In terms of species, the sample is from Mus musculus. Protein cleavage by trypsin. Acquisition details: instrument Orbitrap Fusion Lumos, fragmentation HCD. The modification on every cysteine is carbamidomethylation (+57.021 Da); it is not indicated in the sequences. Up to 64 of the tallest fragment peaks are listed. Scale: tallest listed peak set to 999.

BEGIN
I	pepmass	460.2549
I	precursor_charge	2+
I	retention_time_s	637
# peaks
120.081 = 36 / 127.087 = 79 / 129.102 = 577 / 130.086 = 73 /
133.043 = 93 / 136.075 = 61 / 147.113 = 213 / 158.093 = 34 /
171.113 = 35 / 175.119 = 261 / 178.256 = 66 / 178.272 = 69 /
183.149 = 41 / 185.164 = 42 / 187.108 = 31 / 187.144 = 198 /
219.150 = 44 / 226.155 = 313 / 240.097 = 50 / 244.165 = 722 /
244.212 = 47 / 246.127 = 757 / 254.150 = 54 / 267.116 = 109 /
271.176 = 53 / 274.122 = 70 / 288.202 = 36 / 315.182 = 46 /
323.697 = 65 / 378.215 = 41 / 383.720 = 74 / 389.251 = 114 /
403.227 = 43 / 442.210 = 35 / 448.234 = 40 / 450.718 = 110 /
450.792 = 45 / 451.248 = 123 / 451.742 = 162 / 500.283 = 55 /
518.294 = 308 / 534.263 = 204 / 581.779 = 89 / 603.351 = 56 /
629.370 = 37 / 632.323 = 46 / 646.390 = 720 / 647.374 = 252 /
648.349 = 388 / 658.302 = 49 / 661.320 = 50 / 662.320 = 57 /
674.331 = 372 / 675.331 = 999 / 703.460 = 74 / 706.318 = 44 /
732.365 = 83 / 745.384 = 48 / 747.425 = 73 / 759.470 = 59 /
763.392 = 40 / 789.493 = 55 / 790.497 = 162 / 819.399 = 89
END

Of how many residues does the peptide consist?
7 residues long.

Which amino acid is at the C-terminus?
R = arginine.

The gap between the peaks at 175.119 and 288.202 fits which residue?
The peaks are 113.083 apart, matching leucine or isoleucine (L/I) with residue mass 113.084.

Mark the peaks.
- y_1, 175.119
- y_2, 288.202
- y_3, 389.251
- y_4, 518.294
- y_5, 646.390
- y_5^2, 323.697
- y_6, 759.470
- b_2, 274.122
- b_6, 745.384
- y_1-NH3, 158.093
- y_2-NH3, 271.176
- y_4-H2O, 500.283
- y_5-NH3, 629.370
- y_5-NH3^2, 315.182
- a_1, 133.043
- a_2, 246.127
- precursor-H2O^2, 451.248
- precursor-NH3^2, 451.742

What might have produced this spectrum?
{"CIKETLR": 0.99}

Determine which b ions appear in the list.
b2 and b6.

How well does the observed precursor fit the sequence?
From the calculated m/z, 460.2551, an error of -0.5 ppm follows.

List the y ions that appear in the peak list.
y1, y2, y3, y4, y5 and y6.

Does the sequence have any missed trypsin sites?
1, namely after K3.